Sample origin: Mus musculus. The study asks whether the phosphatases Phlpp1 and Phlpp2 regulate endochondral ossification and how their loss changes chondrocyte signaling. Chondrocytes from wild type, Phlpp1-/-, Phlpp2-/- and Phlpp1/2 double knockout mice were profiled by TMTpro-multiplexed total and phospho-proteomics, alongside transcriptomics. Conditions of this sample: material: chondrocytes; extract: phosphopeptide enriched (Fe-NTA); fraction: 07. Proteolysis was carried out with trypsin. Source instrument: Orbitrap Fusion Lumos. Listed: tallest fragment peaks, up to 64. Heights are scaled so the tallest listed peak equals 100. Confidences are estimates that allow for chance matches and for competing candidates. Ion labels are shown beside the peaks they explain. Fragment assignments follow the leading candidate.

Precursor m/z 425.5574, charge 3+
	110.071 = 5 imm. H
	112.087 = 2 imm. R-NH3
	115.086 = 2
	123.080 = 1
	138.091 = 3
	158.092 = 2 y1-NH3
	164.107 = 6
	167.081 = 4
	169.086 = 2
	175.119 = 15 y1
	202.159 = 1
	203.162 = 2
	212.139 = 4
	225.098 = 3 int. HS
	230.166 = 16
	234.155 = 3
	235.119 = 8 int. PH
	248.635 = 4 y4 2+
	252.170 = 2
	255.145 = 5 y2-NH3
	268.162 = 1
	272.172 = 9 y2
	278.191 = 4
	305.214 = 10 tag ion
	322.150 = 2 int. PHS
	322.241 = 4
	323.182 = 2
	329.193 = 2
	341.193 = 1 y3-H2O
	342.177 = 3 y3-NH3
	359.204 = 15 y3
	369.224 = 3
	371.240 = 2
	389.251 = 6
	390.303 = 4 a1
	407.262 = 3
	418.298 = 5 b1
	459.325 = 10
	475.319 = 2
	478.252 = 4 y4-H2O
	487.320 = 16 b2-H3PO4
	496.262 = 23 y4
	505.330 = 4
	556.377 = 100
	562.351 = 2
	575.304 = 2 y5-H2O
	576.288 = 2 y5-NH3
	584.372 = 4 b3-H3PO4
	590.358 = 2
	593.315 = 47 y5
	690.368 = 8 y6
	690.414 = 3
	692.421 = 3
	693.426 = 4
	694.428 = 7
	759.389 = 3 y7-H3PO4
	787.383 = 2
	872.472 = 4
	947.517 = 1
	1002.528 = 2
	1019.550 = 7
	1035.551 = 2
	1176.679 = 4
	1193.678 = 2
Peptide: [TMTpro]-LS[Phospho]PPHSPR
Certainty: 99%
Modified residues: a TMTpro tag on the N-terminus and phosphorylation on S2; Elemental formula: C47[13C]7H89N14[15N]2O17P; Precursor error: -0.1 ppm; Matched intensity: 46%; Protein match: Rho guanine nucleotide exchange factor 2 (Arhgef2, Q60875); Residues: 954-961; Protein's organism: Mus musculus; Residues the ladder does not order: none